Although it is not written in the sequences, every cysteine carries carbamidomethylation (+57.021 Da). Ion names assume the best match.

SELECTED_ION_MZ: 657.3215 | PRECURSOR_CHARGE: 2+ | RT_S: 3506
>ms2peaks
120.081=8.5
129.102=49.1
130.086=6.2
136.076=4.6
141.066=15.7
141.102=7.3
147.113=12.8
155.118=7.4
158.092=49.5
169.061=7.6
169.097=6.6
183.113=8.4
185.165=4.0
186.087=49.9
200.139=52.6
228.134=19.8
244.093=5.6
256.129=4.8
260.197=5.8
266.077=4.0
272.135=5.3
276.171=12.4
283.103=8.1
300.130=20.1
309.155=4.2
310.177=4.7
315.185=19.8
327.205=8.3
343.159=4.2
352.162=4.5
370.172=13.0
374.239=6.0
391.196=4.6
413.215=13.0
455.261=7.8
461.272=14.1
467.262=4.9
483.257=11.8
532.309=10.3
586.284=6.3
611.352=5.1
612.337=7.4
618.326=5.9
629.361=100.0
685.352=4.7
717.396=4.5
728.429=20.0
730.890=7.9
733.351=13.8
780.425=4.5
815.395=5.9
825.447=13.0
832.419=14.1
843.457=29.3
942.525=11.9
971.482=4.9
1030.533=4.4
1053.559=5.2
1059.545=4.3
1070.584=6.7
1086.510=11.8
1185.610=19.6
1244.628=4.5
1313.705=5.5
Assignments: y1 at 147.113, y2 at 310.177, y6 at 815.395, y8 at 971.482, y9 at 1086.510, b2 at 228.134, b3 at 343.159, y1-H2O at 129.102, y1-NH3 at 130.086, a2 at 200.139, Imm-Y at 136.076
Ranking:
1. NIDGVNDYLYK (0.99)
PTMs: none
Matched intensity: 21%
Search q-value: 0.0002
Residues the ladder does not order: N1-I2, G4-V5, N6-L9
Looks chimeric with: NANLVFKDQVDVPASNLK/3 at m/z 658.02, with b2 at 186.087, y2 at 260.197, b3 at 300.130, y3 at 374.239, b4 at 413.215, y4 at 461.272, y5 at 532.309, y6 at 629.361, y7 at 728.429, y8 at 843.457, y9 at 942.525, b9 at 1030.533, y10 at 1070.584, y11 at 1185.610, b11 at 1244.628, y12 at 1313.705

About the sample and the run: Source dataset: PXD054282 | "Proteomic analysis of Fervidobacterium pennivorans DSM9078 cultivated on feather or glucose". The sample derives from Fervidobacterium pennivorans DSM 9078. Proteins were extracted by bead-beating, briefly run into SDS-PAGE as a single band, alkylated and digested with trypsin. Peptides were analysed on an Orbitrap Exploris 480 in data-dependent mode and quantified by spectral counting. Recorded for this sample: strain: DSM 9078; genome: CP003260. The peptides result from digestion with trypsin. Which instrument? Orbitrap Exploris 480.